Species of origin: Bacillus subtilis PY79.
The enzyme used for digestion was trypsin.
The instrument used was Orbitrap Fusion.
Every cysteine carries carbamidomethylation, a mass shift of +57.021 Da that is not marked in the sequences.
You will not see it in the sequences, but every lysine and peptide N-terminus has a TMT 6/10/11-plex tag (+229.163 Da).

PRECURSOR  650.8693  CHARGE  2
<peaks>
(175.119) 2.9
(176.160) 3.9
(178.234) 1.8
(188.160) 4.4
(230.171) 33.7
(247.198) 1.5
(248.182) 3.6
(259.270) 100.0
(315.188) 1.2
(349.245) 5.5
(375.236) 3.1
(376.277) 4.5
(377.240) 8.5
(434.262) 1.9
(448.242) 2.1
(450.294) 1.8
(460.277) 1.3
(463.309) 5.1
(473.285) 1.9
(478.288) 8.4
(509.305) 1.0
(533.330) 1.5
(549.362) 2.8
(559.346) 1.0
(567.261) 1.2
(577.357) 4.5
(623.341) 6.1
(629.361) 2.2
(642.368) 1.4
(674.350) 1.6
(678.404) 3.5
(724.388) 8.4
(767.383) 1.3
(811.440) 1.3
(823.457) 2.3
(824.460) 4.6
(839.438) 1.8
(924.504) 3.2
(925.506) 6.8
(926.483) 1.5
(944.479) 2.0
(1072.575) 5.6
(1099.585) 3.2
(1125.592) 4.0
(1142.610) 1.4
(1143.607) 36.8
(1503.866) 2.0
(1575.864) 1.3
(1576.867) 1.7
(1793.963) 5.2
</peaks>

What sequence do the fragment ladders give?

The uncharged mass of the precursor at m/z 650.8693 (2+) is 1299.724 Da.

Reading from the C-terminal end, the y series starts at water plus a proton (19.018):
y1 376.277: +357.259 = K(+229.16)
y2 463.309: +87.032 = S
y3 623.341: +160.032 = C(+57.02)
y4 724.388: +101.047 = T
y5 823.457: +99.069 = V
y6 924.504: +101.047 = T
Whole peptide (MH+) minus the last y ion: 376.23 = F with the terminal +229.16

b ions in order from the N-terminus, measured from a proton (1.007):
b1 377.240: +376.233 = F with the terminal +229.16
b2 478.288: +101.048 = T
b3 577.357: +99.069 = V
b4 678.404: +101.047 = T
Final b -> MH+ less water: 604.32 = a gap (residues unknown)

The match is FTVTCSK (calculated mass 1299.726 Da).

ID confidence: 99%
Assignments:
* 376.277 = y1
* 463.309 = y2
* 623.341 = y3
* 724.388 = y4
* 823.457 = y5
* 924.504 = y6
* 377.240 = b1
* 478.288 = b2
* 577.357 = b3
* 678.404 = b4
* 460.277 = b2-18
* 559.346 = b3-18
* 349.245 = a1
* 450.294 = a2
* 549.362 = a3
* 230.171 = whole tag